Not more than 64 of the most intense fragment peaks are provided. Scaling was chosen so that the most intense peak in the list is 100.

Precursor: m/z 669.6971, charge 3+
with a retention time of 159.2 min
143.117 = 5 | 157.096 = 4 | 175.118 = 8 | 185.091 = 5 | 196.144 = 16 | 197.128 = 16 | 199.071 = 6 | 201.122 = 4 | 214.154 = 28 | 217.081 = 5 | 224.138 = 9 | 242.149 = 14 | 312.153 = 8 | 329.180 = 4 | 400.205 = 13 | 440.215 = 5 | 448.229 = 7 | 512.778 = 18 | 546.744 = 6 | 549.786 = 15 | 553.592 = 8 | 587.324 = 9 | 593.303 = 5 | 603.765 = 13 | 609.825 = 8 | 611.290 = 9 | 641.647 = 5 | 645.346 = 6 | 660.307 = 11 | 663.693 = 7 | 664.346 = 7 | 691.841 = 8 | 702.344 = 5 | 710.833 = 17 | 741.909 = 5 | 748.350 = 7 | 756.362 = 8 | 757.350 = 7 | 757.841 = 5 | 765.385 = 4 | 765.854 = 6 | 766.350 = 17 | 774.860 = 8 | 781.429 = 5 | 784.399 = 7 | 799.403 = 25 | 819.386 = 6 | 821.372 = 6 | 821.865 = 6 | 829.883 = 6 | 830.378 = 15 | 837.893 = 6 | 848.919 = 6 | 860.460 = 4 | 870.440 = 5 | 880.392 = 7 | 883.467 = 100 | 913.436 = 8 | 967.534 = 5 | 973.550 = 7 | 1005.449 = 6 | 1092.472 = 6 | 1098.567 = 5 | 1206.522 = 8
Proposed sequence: QLPADRPVLFAPDQNLGR [90%]
Precursor mass error: -0.1 ppm
Explained intensity: 38%
Precursor neutral mass: 2006.069 Da
Order not fixed by the main ion series: Q1-L2, P3-D5, R6-F10, Q14-G17
Marked peaks:
y1: 175.118
y5: 587.324
y6: 702.344
y7: 799.403
y7²⁺: 400.205
y8: 870.440
y13²⁺: 741.909
y16²⁺: 883.467
b2: 242.149
b2-H2O: 224.138
b8-NH3: 860.460
b9-NH3: 973.550
a2: 214.154
p-H2O³⁺: 663.693
Another precursor seems to contribute: ESIQQTLNSGEAHYWSR [z=3] - b2 217.081, y3 448.229, y4 611.290, y5 748.350, y6 819.386, y8 1005.449, y10 1206.522

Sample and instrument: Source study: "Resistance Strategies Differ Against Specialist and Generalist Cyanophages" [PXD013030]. Enzyme used for proteolysis: trypsin. Run on Q Exactive, fragmented with HCD.